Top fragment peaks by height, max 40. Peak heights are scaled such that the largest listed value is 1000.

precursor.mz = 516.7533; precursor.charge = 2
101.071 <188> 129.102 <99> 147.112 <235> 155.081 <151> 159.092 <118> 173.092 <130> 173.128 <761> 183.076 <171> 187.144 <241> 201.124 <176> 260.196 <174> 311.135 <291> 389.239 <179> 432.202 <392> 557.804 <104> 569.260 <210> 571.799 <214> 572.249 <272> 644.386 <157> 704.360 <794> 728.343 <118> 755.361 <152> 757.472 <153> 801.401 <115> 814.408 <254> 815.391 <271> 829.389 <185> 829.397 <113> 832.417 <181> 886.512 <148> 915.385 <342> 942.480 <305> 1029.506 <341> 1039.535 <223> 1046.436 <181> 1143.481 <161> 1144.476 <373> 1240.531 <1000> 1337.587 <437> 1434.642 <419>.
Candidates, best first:
1) EAQWEELK (prob. 0.99)
Precursor error: -0.3 ppm; Intensity explained: 29%; Bond coverage: 5 of 7; Precursor neutral mass: 1031.492 Da
Ions assigned:
101.071 <188> [imm. Q] 129.102 <99> [y1-H2O] 147.112 <235> [y1] 155.081 <151> [unassigned] 159.092 <118> [imm. W] 173.092 <130> [a2] 173.128 <761> [unassigned] 183.076 <171> [b2-H2O] 187.144 <241> [unassigned] 201.124 <176> [unassigned] 260.196 <174> [y2] 311.135 <291> [b3-H2O] 389.239 <179> [y3] 432.202 <392> [unassigned] 557.804 <104> [unassigned] 569.260 <210> [unassigned] 571.799 <214> [unassigned] 572.249 <272> [unassigned] 644.386 <157> [unassigned] 704.360 <794> [y5] 728.343 <118> [unassigned] 755.361 <152> [unassigned] 757.472 <153> [unassigned] 801.401 <115> [unassigned] 814.408 <254> [y6-H2O] 815.391 <271> [y6-NH3] 829.389 <185> [unassigned] 829.397 <113> [unassigned] 832.417 <181> [y6] 886.512 <148> [unassigned] 915.385 <342> [unassigned] 942.480 <305> [unassigned] 1029.506 <341> [unassigned] 1039.535 <223> [unassigned] 1046.436 <181> [unassigned] 1143.481 <161> [unassigned] 1144.476 <373> [unassigned] 1240.531 <1000> [unassigned] 1337.587 <437> [unassigned] 1434.642 <419> [unassigned].

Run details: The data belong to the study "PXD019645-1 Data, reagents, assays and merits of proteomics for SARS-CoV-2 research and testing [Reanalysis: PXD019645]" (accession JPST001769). The data also served to build spectral libraries for DIA and PRM assays of SARS-CoV-2 proteins. Proteolytic enzyme: trypsin. What were the spectra measured on? Orbitrap Fusion Lumos.